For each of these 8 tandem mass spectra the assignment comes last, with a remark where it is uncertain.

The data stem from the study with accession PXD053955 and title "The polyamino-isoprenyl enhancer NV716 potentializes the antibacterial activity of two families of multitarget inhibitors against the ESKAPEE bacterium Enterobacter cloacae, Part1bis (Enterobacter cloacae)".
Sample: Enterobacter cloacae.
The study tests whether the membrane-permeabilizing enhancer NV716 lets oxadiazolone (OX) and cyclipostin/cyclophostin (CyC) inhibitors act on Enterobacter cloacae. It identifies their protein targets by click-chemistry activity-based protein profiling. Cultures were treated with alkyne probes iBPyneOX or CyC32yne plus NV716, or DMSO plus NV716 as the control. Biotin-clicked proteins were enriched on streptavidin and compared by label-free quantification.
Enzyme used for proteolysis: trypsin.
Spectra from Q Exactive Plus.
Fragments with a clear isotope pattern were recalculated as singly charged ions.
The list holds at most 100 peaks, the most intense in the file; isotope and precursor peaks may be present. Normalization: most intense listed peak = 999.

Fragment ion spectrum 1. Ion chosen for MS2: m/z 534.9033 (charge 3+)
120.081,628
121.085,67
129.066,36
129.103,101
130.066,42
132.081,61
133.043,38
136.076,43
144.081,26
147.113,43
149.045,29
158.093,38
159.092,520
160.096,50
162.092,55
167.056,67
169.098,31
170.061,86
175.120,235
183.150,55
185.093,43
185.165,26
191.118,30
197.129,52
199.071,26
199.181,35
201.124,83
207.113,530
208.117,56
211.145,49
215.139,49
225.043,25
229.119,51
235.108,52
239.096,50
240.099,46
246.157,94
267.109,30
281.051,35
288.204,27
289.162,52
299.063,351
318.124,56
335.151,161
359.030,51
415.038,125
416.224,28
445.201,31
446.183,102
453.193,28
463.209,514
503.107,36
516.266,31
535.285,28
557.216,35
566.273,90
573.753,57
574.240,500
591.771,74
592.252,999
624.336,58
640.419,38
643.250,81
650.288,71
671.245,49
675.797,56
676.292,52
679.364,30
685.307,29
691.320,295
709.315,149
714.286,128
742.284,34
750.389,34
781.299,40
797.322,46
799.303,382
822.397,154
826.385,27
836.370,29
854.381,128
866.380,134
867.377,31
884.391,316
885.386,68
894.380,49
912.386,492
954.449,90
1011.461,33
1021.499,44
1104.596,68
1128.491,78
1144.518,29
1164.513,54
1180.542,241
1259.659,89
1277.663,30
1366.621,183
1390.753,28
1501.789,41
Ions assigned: 120.081 (immonium F) | 121.085 (immonium F+i) | 129.066 (int(AG)) | 133.043 (immonium C(cam)) | 158.093 (y1-17) | 159.092 (immonium W) | 160.096 (immonium W+i) | 175.120 (y1) | 201.124 (int(VE-28)) | 207.113 (a2) | 208.117 (a2+i) | 229.119 (int(VE)) | 235.108 (b2) | 318.124 (y2-17) | 335.151 (y2) | 445.201 (y3-18) | 446.183 (y3-17) | 463.209 (y3) | 574.240 (y4-18) | 591.771 (y10(2+)) | 592.252 (y4) | 643.250 (a5) | 671.245 (b5) | 675.797 (y11-18(2+)) | 691.320 (y5) | 714.286 (a6) | 742.284 (b6) | 781.299 (b7-18) | 799.303 (b7) | 884.391 (a8) | 894.380 (b8-18) | 912.386 (b8) | 1011.461 (b9) | 1164.513 (y10-18)
Match: SFWPEAGLVEQC(cam)R with an aluminium ion in place of three protons (+23.958 Da); the site is not settled
Assignment confidence: 0.90

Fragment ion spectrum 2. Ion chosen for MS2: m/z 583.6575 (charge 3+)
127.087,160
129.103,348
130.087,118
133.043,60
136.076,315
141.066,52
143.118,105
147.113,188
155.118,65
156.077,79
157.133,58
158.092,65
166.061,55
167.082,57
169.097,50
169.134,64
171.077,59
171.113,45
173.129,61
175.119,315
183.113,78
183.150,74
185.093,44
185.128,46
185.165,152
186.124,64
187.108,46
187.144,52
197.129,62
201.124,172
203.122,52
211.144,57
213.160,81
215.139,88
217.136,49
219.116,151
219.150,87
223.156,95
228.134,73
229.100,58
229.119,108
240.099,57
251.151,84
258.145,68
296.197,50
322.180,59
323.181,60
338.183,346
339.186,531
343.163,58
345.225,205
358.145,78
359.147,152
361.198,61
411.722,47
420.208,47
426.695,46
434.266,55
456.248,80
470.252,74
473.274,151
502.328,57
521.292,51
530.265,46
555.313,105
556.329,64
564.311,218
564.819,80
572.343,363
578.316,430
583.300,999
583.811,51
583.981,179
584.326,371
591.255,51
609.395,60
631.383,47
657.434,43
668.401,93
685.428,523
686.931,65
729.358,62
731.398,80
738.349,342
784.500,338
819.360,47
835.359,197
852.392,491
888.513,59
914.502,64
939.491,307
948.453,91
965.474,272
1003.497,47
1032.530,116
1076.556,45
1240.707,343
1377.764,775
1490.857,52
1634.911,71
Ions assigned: 129.103 (y1-18) | 130.087 (y1-17) | 133.043 (immonium C(cam)) | 147.113 (y1) | 228.134 (b4-18(2+)) | 343.163 (b3-17) | 426.695 (y8(2+)) | 434.266 (y4) | 456.248 (b4-17) | 473.274 (b4) | 521.292 (y5) | 555.313 (b5-17) | 572.343 (b5) | 578.316 (y6) | 657.434 (a6) | 668.401 (b6-17) | 685.428 (b6) | 738.349 (y7) | 784.500 (b7) | 835.359 (y8-17) | 852.392 (y8) | 948.453 (y9-17) | 965.474 (y9)
Match: (cam)-SSKLVLVLNC(cam)GSSSLK
Assignment confidence: 0.50
Could also be: SSK(cam)LVLVLNC(cam)GSSSLK 0.25; another sequence or form 0.25

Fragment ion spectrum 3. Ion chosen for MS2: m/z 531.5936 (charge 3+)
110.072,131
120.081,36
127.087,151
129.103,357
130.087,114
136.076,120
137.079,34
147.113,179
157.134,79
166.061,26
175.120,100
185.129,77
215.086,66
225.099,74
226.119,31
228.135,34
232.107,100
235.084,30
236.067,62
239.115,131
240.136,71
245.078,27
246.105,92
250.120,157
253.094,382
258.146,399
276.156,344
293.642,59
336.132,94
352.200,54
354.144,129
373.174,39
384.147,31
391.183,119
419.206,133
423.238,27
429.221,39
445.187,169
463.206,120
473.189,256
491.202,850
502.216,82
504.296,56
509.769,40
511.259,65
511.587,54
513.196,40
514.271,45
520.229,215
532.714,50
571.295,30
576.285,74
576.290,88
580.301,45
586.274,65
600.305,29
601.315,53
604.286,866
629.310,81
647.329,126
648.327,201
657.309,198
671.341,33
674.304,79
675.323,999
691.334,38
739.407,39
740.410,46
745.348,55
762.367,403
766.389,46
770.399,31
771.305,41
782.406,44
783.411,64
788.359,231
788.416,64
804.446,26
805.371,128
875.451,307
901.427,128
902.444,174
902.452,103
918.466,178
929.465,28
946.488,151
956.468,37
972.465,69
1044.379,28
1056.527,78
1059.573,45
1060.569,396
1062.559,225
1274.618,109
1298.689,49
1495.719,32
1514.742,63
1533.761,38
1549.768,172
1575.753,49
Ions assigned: 110.072 (immonium H) | 129.103 (y1-18) | 130.087 (y1-17) | 147.113 (y1) | 157.134 (int(LA-28)) | 185.129 (int(LA)) | 225.099 (a2) | 228.135 (int(LN)) | 235.084 (b2-18) | 239.115 (int(HT)) | 245.078 (int(ED)) | 246.105 (b4(2+)) | 253.094 (b2) | 258.146 (y2-18) | 276.156 (y2) | 293.642 (b5-18(2+)) | 336.132 (b3-18) | 352.200 (int(THL)) | 354.144 (b3) | 373.174 (y3-18) | 391.183 (y3) | 423.238 (int(THLA)) | 463.206 (a4) | 473.189 (b4-18) | 491.202 (b4) | 502.216 (y4-18) | 520.229 (y4) | 576.290 (a5) | 586.274 (b5-18) | 604.286 (b5) | 647.329 (a6) | 657.309 (b6-18) | 674.304 (y5-17) | 675.323 (b6) | 691.334 (y5) | 770.399 (b7-18) | 788.416 (b7) | 805.371 (y6) | 901.427 (y7-17) | 902.452 (b8) | 972.465 (y8-17) | 1056.527 (b9-17)
Match: DHTHLALNK(carb)EDEK
Assignment confidence: 0.90
Cleavages seen: 11 of 12

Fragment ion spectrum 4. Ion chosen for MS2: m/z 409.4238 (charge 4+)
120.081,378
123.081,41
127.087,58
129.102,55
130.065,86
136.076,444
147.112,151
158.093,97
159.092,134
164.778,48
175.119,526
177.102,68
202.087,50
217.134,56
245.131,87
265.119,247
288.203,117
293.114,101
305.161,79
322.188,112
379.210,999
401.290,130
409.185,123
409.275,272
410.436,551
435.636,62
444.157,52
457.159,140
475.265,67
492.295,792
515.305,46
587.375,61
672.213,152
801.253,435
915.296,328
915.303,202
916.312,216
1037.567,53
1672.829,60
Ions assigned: 120.081 (immonium F) | 136.076 (immonium Y) | 158.093 (y1-17) | 175.119 (y1) | 245.131 (int(ML)) | 265.119 (a2) | 293.114 (b2) | 305.161 (y2-17) | 322.188 (y2) | 379.210 (y3) | 475.265 (y4-17) | 492.295 (y4) | 672.213 (b5) | 801.253 (b6) | 915.296 (b7)
Match: YEPEEENPMLGFR, carrying an aluminium ion in place of three protons (+23.958 Da) at an undetermined site
Assignment confidence: 0.90

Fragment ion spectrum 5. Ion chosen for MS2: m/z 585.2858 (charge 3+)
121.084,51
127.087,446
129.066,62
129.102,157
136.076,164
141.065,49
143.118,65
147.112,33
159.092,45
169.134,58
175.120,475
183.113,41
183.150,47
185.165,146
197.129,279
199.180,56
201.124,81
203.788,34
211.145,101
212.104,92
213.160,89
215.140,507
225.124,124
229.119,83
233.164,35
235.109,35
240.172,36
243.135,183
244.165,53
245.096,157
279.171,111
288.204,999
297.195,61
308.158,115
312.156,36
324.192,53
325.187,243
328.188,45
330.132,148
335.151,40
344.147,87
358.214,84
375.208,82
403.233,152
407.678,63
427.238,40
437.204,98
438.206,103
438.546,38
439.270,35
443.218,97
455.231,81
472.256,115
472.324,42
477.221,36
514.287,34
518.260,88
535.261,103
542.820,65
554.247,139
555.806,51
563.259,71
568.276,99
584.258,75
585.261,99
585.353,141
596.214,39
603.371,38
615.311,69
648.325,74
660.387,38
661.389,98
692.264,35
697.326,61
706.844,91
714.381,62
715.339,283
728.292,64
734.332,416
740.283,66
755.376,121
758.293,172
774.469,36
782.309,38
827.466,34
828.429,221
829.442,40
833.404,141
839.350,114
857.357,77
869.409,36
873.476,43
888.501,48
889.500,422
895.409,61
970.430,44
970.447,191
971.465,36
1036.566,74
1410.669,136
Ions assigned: 175.120 (y1) | 215.140 (a2) | 225.124 (b2-18) | 243.135 (b2) | 288.204 (y2) | 324.192 (b3-18) | 328.188 (int(LVD)) | 330.132 (int(VDD)) | 344.147 (int(DDI)) | 403.233 (y3) | 443.218 (int(LVDD)) | 518.260 (y4) | 535.261 (y9(2+)) | 554.247 (b5-18) | 740.283 (y6-18) | 758.293 (y6) | 839.350 (y7-18) | 857.357 (y7) | 970.447 (y8)
Match: ELVDDIVLVSEDDIR + an aluminium ion in place of three protons (+23.958 Da) (site open)
Assignment confidence: 0.90

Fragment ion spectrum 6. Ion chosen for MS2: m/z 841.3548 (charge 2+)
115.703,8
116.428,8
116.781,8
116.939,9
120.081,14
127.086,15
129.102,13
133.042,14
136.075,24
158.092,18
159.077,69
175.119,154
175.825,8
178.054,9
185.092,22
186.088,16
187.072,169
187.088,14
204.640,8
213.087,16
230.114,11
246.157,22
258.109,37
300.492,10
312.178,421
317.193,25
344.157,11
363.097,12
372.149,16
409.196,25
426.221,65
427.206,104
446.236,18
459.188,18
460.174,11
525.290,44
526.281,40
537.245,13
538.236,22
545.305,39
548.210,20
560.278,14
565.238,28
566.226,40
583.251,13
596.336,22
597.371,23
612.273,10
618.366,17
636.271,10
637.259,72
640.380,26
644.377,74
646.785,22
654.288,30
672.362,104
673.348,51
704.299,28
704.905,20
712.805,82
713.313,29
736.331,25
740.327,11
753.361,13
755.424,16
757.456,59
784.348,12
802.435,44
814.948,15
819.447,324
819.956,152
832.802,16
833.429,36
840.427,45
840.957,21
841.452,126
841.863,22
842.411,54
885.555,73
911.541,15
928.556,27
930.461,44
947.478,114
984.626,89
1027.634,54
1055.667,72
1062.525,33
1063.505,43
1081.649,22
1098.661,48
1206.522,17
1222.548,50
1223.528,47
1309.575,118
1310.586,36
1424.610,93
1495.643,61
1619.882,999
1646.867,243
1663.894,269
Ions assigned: 120.081 (immonium F) | 133.042 (immonium C(cam)) | 158.092 (y1-17) | 159.077 (a2) | 175.119 (y1) | 187.072 (b2) | 230.114 (a3) | 258.109 (b3) | 312.178 (y2) | 363.097 (int(N(deam)SC(cam))) | 409.196 (y3-17) | 426.221 (y3) | 460.174 (b5) | 525.290 (y4) | 646.785 (y10-17(2+)) | 672.362 (y5) | 704.299 (y11-17(2+)) | 712.805 (y11(2+)) | 713.313 (y11(2+)+i) | 930.461 (y7-17) | 947.478 (y7) | 1062.525 (y8) | 1222.548 (y9) | 1309.575 (y10) | 1310.586 (y10+i) | 1424.610 (y11) | 1495.643 (y12)
Match: DAAN(deam)SC(cam)DQFFVNHR
Assignment confidence: 0.60
Could also be: DAANSC(cam)DQFFVN(deam)HR 0.10; another sequence or form 0.30

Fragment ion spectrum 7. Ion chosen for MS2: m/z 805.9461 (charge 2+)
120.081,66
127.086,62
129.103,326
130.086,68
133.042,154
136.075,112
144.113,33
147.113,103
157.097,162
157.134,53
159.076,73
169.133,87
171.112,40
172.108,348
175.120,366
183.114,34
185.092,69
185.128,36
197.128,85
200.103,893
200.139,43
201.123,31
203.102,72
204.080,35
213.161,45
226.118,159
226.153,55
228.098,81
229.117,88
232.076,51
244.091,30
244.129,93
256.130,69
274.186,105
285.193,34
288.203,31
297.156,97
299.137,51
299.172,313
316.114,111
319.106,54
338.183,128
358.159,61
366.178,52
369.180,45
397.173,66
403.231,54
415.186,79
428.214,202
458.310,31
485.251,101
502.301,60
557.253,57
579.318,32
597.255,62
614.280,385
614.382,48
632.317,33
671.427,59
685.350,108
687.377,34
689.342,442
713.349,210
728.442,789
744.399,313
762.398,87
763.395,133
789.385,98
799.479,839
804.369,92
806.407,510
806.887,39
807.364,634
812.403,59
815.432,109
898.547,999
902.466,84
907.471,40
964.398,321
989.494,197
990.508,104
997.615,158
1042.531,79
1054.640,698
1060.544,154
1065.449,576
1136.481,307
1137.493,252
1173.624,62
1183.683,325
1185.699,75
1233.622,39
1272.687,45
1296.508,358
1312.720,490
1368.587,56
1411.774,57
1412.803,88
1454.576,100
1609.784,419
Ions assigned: 129.103 (int(GV-28)) | 157.097 (int(GV)) | 157.134 (int(AL-28)) | 171.112 (int(AV)) | 172.108 (a2) | 175.120 (y1) | 185.128 (int(AL)) | 200.103 (b2) | 201.123 (int(VE-28)) | 213.161 (int(LV)) | 229.117 (int(VE)) | 274.186 (y2) | 299.172 (b3) | 316.114 (int(EEG)) | 358.159 (int(VEE)) | 415.186 (int(VEEG)) | 428.214 (b4) | 458.310 (y4) | 557.253 (b5) | 614.280 (b6) | 671.427 (y7) | 685.350 (a7) | 713.349 (b7) | 728.442 (y8) | 799.479 (y9) | 812.403 (b8) | 898.547 (y10) | 997.615 (y11) | 1054.640 (y12) | 1183.683 (y13) | 1312.720 (y14) | 1411.774 (y15)
Match: (cam)-AAVEEGVVAGGGVALVR
Assignment confidence: 0.75
Could also be: another sequence or form 0.25

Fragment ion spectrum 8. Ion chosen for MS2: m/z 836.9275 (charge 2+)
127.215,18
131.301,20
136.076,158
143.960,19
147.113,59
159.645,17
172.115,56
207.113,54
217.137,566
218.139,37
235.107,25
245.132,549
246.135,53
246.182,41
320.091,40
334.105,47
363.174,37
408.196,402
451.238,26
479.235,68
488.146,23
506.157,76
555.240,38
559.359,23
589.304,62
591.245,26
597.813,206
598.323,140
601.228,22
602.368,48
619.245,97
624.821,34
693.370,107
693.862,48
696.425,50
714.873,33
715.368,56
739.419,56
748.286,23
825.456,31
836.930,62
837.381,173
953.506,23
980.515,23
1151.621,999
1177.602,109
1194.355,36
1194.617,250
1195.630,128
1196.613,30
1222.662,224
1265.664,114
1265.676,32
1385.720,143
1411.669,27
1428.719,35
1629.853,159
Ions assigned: -
Match: none found